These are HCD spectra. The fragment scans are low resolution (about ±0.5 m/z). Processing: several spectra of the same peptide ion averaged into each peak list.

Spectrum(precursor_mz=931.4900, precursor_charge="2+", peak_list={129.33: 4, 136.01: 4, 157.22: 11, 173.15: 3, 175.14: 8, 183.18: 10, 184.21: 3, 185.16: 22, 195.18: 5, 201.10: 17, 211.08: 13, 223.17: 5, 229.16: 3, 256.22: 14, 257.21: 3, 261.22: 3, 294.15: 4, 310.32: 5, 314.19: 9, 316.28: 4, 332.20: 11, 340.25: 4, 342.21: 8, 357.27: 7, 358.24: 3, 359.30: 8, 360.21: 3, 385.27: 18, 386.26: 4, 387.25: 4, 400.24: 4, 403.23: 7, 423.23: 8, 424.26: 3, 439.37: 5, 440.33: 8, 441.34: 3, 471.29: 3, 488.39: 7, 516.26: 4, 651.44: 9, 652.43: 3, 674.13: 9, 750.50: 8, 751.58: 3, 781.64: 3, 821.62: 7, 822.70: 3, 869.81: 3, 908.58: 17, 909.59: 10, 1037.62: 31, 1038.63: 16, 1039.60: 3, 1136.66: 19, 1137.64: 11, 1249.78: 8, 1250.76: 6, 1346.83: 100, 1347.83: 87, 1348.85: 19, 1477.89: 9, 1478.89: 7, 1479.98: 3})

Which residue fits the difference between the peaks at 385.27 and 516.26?
The gap comes to 130.99. The residue that fits is methionine (M), residue mass 131.04.

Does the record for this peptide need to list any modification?
No modifications to list.

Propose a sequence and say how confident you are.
{"ALAEMPLVESAVYEALR": "99%"}

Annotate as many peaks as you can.
136.01 Y immonium | 157.22 a2 or y1-18 | 175.14 y1 | 185.16 b2 | 256.22 b3 | 342.21 y3-17 | 357.27 a4 | 359.30 y3 | 385.27 b4 | 386.26 b4 13C | 471.29 y4-17 | 488.39 y4 | 516.26 b5 | 651.44 y5 | 652.43 y5 13C | 674.13 y12^2 | 750.50 y6 | 751.58 y6 13C | 821.62 y7 | 822.70 y7 13C | 908.58 y8 | 909.59 y8 13C | 1037.62 y9 | 1038.63 y9 13C | 1136.66 y10 | 1137.64 y10 13C | 1249.78 y11 | 1250.76 y11 13C | 1346.83 y12 | 1347.83 y12 13C | 1477.89 y13 | 1478.89 y13 13C

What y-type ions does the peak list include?
y1, y3, y4, y5, y6, y7, y8, y9, y10, y11, y12 and y13.